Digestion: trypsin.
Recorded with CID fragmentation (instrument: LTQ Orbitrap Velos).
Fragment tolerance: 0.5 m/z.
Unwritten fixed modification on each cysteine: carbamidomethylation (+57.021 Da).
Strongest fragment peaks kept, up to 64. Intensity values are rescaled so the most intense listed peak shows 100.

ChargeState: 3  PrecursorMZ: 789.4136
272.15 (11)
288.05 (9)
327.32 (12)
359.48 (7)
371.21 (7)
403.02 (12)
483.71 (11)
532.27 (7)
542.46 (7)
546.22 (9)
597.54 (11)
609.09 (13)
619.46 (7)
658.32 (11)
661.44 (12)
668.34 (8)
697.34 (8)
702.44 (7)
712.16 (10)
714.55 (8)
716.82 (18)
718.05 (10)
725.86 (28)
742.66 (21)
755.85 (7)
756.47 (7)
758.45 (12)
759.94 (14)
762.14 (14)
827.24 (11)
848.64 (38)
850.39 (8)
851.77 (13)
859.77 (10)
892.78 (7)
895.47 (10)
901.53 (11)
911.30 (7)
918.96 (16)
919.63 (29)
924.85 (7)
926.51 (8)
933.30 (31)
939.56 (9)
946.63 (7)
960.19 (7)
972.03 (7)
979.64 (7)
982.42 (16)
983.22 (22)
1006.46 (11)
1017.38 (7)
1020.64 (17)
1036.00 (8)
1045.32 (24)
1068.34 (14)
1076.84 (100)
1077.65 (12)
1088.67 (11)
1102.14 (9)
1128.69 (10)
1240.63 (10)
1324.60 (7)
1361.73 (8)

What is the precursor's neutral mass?
2365.219 Da. Working: subtract the proton mass 1.00728 from the m/z, then multiply by 3.

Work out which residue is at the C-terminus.
Lysine, i.e. K.

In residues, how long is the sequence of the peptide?
The peptide has 23 residues.

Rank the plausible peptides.
TIGMVVIHKM[Oxidation]GYTAAGTSTNGIK (confident, 99%)

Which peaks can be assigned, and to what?
| m/z | ion |
|---|---|
| 272.15 | b3+ |
| 483.71 | b13+++ |
| 532.27 | y5+ |
| 619.46 | y6+ |
| 702.44 | y7-H2O+ |
| 714.55 | b7+ |
| 755.85 | y22+++ |
| 758.45 | y15++ |
| 759.94 | b14++ |
| 827.24 | y16++ |
| 848.64 | y9+ |
| 851.77 | b8+ |
| 901.53 | y10-H2O+ |
| 919.63 | y10+ |
| 933.30 | y18++ |
| 979.64 | b9+ |
| 1020.64 | y11+ |
| 1045.32 | b21-H2O++ |
| 1076.84 | y21++ |
| 1240.63 | y13+ |

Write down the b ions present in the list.
b3, b7, b8, b9, b13 and b14.

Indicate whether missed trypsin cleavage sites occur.
1 skipped, after K9.